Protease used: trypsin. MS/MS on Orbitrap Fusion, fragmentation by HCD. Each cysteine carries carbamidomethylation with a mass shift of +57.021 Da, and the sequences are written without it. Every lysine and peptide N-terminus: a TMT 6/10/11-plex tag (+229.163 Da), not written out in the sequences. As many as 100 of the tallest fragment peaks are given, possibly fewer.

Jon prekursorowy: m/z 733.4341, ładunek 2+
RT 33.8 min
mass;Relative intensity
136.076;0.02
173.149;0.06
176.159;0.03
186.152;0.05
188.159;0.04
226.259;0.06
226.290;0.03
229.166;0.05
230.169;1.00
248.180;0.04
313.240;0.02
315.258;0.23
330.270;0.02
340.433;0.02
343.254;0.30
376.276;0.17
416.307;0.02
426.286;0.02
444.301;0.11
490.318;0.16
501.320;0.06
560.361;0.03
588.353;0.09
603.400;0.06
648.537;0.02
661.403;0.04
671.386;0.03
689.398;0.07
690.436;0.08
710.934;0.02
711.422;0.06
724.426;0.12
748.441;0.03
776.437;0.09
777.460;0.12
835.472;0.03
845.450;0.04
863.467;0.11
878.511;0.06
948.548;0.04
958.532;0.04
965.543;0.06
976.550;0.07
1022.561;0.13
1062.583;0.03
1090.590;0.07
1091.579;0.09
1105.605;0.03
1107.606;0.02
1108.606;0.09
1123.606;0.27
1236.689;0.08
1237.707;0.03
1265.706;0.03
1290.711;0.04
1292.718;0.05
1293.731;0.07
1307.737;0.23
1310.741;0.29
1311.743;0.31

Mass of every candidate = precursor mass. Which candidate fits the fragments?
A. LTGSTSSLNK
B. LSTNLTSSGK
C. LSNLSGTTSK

Answer A: LTGSTSSLNK.

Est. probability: 99%
Assignments: cleaved tag = 230.169, a1+ = 315.258, b1+ = 343.254, y1+ = 376.276, a2+ = 416.307, b2-H2O+ = 426.286, b2+ = 444.301, y2+ = 490.318, b3+ = 501.320, a4+ = 560.361, b4+ = 588.353, y3+ = 603.400, a5+ = 661.403, b5-H2O+ = 671.386, b5+ = 689.398, y4+ = 690.436, p-H2O++ = 724.426, a6+ = 748.441, b6+ = 776.437, y5+ = 777.460, a7+ = 835.472, b7-H2O+ = 845.450, b7+ = 863.467, y6+ = 878.511, a8+ = 948.548, b8-H2O+ = 958.532, y7+ = 965.543, b8+ = 976.550, y8+ = 1022.561, b9+ = 1090.590, y9-H2O+ = 1105.605, y9+ = 1123.606